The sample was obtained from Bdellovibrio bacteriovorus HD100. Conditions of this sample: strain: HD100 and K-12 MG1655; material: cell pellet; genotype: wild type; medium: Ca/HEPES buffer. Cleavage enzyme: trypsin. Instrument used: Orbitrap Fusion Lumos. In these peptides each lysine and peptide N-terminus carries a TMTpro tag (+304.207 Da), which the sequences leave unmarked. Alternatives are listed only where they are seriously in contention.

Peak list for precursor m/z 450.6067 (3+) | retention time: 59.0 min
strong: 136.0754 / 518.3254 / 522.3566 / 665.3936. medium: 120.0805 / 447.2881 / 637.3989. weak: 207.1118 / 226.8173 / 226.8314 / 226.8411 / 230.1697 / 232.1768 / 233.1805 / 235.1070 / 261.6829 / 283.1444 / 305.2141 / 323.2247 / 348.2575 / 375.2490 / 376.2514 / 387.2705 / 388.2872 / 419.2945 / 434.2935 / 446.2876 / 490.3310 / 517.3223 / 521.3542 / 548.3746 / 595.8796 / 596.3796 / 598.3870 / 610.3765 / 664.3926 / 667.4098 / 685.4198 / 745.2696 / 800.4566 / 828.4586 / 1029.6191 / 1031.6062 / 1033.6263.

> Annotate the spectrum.
120.0805 is imm. F; 136.0754 is imm. Y; 207.1118 is int YA-CO; 235.1070 is int YA; 261.6829 is y2 2+; 305.2141 is cleaved tag; 348.2575 is a1; 376.2514 is b1; 419.2945 is a2; 434.2935 is y1-NH3; 447.2881 is b2; 490.3310 is a3; 518.3254 is b3; 522.3566 is y2; 637.3989 is a4; 665.3936 is b4; 667.4098 is y3-H2O; 685.4198 is y3; 800.4566 is a5; 828.4586 is b5

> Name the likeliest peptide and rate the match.
AAAFYAK (prob. 0.98)